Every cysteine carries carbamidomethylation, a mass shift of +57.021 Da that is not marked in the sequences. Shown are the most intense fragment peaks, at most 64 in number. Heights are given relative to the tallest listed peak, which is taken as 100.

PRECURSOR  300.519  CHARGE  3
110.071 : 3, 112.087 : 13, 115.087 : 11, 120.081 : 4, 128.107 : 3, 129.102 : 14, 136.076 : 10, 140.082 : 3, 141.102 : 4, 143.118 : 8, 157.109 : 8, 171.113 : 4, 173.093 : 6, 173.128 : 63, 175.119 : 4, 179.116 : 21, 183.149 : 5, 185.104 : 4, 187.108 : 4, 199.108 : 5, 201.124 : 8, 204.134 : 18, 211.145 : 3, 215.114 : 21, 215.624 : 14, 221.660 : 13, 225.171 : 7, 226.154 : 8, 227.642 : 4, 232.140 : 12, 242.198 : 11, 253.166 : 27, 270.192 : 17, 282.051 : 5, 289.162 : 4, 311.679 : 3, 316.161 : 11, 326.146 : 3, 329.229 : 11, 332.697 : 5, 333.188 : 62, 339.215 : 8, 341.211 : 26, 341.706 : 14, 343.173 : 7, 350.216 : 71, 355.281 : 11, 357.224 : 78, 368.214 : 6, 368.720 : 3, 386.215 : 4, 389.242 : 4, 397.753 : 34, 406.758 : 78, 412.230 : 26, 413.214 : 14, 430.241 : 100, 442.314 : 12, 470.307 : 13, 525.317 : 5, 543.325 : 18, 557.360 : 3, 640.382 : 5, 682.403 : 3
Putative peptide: RISLASPR
Estimated probability: 0.90
Modifications: none | Chemical formula: C38H70N14O11 | Share of listed intensity explained: 40% | Backbone bonds with an ion: 4 of 7 | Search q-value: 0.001 | Observed mass: 898.535 Da | Order not fixed by the main ion series: R1-I2, A5-P7
What each peak is: 430.241 is y4+, 357.224 is b3+, 253.166 is b2-NH3+, 412.230 is y4-H2O+, 179.116 is b3++, 543.325 is y5+, 270.192 is b2+, 413.214 is y4-NH3+, 215.624 is y4++, 470.307 is b4+, 112.087 is immonium R-NH3, 442.314 is a4+, 242.198 is a2+, 329.229 is a3+, 339.215 is b3-H2O+, 157.109 is y1-H2O+, 525.317 is y5-H2O+, 175.119 is y1+

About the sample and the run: Sample from Equus caballus. The sample: material: embryo (conceptus). The protein sample was treated with trypsin for digestion. Instrument: Q Exactive HF; fragmentation: HCD.